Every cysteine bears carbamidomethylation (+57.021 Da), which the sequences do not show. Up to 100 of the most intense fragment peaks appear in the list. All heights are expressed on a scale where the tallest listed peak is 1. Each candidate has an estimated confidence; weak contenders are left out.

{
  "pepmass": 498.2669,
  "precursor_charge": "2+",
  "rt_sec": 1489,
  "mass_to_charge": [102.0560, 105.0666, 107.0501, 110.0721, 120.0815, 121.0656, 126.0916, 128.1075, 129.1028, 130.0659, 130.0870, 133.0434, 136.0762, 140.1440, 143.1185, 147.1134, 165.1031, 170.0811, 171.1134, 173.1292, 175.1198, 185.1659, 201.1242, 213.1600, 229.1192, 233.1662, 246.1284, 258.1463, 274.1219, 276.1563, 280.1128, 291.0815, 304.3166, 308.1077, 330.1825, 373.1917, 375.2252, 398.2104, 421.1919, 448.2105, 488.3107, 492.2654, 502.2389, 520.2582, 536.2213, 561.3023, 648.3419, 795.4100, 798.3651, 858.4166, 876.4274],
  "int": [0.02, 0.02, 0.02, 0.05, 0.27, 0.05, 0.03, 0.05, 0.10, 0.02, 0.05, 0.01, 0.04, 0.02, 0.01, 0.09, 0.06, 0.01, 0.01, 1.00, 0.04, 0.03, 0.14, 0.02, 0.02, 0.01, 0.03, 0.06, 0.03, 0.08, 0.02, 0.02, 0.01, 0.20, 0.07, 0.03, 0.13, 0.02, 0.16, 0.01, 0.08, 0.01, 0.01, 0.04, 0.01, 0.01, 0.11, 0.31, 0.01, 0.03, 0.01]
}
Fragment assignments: a2 at 173.1292; y6 at 795.4100; immonium F at 120.0815; int. FC at 308.1077; int. IFC at 421.1919; b2 at 201.1242; y3 at 375.2252; y5 at 648.3419; y1-H2O at 129.1028; y1 at 147.1134; y4 at 488.3107; y2 at 276.1563; b3-H2O at 330.1825; y2-H2O at 258.1463; y1-NH3 at 130.0870; int. FCIV at 520.2582; int. CI at 274.1219; int. CIV at 373.1917; int. CI-CO at 246.1284; int. IV-CO at 185.1659; int. IV at 213.1600; y6²⁺ at 398.2104; immonium E at 102.0560; int. VE at 229.1192; int. FC-CO at 280.1128; immonium C(cam) at 133.0434; int. CIVE at 502.2389
Proposed peptide: SIFCIVEK
Confidence in the match: 99%
PTMs: only the fixed ones; Elemental formula: C45H74N10O13S; Calculated monoisotopic mass: 994.5158 Da; Precursor mass error: +3.5 ppm; Bonds covered: 6 of 7; Order taken from the database: S1-I2

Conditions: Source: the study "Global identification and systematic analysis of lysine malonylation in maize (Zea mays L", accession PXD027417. The biological material was derived from Zea mays. Conditions of this sample: strain: Qingnong-11; material: young leaves; time: four-leaf stage; setting: greenhouse, 25 °C; extract: anti-malonyllysine antibody enrichment of tryptic peptides. The digesting enzyme was trypsin. The instrument in this experiment was Q Exactive Plus; ions were fragmented by HCD.